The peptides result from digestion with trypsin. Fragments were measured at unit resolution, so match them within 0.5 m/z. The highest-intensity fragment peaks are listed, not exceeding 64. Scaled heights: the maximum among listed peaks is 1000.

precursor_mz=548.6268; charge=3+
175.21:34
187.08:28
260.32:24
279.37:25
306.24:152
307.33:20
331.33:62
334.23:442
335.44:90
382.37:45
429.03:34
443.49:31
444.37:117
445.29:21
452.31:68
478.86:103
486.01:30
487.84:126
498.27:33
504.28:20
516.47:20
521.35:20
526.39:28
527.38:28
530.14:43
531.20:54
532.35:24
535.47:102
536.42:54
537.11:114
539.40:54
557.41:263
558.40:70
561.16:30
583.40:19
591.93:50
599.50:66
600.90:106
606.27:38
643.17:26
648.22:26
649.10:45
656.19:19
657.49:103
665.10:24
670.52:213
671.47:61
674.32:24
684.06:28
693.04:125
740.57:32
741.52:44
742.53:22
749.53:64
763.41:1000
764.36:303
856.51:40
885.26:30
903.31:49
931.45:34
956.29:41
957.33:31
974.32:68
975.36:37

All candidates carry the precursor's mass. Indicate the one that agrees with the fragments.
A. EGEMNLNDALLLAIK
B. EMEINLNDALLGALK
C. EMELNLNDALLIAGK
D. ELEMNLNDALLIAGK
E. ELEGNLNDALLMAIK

It is A, EGEMNLNDALLLAIK. The matched b and y ions number 18 for A, 3 for B, 1 for C, 1 for D and 6 for E.

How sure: secure, 99%
Identified fragments:
  187.08 b2
  260.32 y2
  331.33 y3
  444.37 y4
  445.29 y4 iso1
  452.31 b8 2+
  478.86 b9-H2O 2+
  486.01 y9 2+
  487.84 b9 2+
  535.47 b10-H2O 2+
  539.40 y5-H2O
  557.41 y5
  558.40 y5 iso1
  561.16 b5
  599.50 y11 2+
  600.90 b11 2+
  657.49 b12 2+
  665.10 y12 2+
  670.52 y6
  671.47 y6 iso1
  674.32 b6
  693.04 b13 2+
  741.52 y7
  742.53 y7 iso1
  856.51 y8
  903.31 b8
  974.32 b9
  975.36 b9 iso1